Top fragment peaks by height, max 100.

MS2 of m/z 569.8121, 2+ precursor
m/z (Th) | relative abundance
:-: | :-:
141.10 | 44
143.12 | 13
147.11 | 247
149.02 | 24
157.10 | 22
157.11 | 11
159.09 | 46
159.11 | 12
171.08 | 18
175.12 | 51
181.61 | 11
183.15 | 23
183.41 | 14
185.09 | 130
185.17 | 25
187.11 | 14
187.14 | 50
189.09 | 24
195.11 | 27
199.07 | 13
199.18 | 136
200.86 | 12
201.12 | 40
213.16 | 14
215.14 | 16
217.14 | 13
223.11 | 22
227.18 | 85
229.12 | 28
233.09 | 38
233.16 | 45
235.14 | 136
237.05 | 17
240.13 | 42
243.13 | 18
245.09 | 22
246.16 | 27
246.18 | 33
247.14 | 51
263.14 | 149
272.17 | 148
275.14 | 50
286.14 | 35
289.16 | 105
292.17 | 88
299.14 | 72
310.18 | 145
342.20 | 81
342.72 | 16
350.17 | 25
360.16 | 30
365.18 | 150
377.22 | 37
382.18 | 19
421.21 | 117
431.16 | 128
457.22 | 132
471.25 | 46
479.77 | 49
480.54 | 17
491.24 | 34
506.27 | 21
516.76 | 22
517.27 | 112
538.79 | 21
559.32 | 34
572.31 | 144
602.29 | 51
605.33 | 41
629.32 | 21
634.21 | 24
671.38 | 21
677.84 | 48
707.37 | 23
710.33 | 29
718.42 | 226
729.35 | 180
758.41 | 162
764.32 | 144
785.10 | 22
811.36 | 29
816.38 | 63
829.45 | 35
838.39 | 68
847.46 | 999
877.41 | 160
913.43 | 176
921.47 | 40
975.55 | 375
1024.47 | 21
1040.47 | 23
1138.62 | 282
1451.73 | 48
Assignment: YKELVEMVK 0.99
Mods: none; Theoretical neutral mass: 1137.6104 Da; Intensity explained: 40%; Protein: DnaJ homolog subfamily C member 2 (Dnajc2, P54103); Residues whose order the peaks leave open: none
Fragment ions:
y1 147.11
y2 246.18
y3 377.22
y4 506.27
y5 605.33
y6 718.42
y7 847.46
y8 975.55
b2 292.17
b3 421.21
y7-18 829.45
y8-17^2+ 479.77
b2-17 275.14
precursor 1138.62
internal ELV 342.20
internal VEM 360.16
internal ELVE 471.25

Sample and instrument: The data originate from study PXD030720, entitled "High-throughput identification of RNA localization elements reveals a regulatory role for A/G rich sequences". The biological material was derived from Mus musculus. Recorded for this sample: material: RNA pull-down eluate from differentiated neuronal cell lysate; extract: desthiobiotinylated RNA affinity purification. Proteolysis: trypsin. For these measurements the instrument was Q Exactive HF. These are deconvoluted peaks, so an ion of higher charge, the precursor included, can appear at its 1+ m/z.